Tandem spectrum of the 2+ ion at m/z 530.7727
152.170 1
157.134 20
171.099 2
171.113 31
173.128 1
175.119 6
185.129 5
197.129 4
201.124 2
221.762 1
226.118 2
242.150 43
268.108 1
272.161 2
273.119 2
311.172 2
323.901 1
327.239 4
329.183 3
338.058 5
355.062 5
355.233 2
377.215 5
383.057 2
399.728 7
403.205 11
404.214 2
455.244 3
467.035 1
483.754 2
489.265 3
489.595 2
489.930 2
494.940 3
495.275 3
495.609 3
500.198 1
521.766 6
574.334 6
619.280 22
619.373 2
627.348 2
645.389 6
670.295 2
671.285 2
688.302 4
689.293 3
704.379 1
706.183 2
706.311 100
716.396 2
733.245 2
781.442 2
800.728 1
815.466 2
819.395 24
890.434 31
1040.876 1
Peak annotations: {"175.119": "y1", "403.205": "y4", "619.280": "y6", "706.311": "y7", "819.395": "y8", "890.434": "y9", "171.113": "b2", "242.150": "b3", "355.233": "b4", "688.302": "y7-H2O", "327.239": "a4", "521.766": "precursor-H2O++", "157.134": "IA-CO internal", "173.128": "IS-CO internal", "185.129": "IA internal", "201.124": "IS internal", "272.161": "AIS internal"}
Likeliest peptide: GIAISSEGNGR (prob. 0.99)
Modifications: none | Elemental formula: C42H73N15O17 | Calculated monoisotopic mass: 1059.5309 Da | Precursor error: -0.0 ppm | Share of listed intensity explained: 75% | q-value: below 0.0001 | Protein's organism: Aquifex aeolicus | Order not shown by the fragments: G1-I2, S6-E7, G8-G10

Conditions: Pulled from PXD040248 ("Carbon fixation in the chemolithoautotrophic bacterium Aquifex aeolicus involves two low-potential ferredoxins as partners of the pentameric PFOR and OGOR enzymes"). Species sampled: Aquifex aeolicus. Recorded for this sample: strain: VF5; material: cells; medium: SME mineral medium with H2/CO2 and thiosulfate; time: late exponential phase; extract: soluble fraction. Protease used: trypsin. Fragmentation: HCD; instrument: Q Exactive.